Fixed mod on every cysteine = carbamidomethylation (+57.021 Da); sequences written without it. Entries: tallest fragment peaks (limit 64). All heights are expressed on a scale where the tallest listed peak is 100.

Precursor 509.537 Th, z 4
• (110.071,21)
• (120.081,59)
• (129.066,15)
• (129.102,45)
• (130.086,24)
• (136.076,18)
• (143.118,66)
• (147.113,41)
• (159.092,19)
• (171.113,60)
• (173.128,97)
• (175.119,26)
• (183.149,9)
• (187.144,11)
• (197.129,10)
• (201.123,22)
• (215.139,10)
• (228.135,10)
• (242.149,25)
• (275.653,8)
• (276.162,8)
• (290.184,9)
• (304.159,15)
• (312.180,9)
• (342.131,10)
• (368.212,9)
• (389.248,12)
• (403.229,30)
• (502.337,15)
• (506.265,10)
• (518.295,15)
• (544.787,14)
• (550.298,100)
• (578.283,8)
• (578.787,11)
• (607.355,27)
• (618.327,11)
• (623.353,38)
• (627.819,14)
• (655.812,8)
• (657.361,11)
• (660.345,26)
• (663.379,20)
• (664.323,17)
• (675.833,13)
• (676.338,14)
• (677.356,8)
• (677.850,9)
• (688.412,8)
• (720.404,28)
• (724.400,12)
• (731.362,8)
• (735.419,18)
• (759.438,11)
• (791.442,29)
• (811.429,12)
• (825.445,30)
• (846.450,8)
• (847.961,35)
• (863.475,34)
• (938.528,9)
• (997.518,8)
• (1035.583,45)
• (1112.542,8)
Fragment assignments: 147.113 y1 +K, 623.353 y5, 312.180 y5²⁺, 724.400 y6 +T, 825.445 y7 +T, 938.528 y8 +L, 1035.583 y9 +P, 518.295 y9²⁺, 847.961 y16²⁺, 171.113 b2 +LG, 242.149 b3 +A, 129.102 y1-H2O, 130.086 y1-NH3, 143.118 a2, 228.135 internal GAV, 110.071 immonium H, 120.081 immonium F
Plausible peptides:
1) LGAVGGNGFKVPLTTPHLEK, good
Modifications: none; Calculated mass: 2034.1262 Da; Share of listed intensity explained: 39%; Cleavages seen: 9 of 19; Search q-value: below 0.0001; Taxon: Mus musculus; Neutral mass: 2034.119 Da; Order not fixed by the main ion series: L1-G2, G5-V11, P16-E19

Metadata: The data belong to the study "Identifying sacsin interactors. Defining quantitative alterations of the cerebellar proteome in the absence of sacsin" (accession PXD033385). The study's record names Homo sapiens and Mus musculus. Recorded for this sample: strain: C57BL/6; material: cerebellum; genotype: wild type; extract: whole tissue lysate (8 M urea); method: Orbitrap Exploris 480. The enzyme used for digestion was trypsin. The fragments were produced by HCD.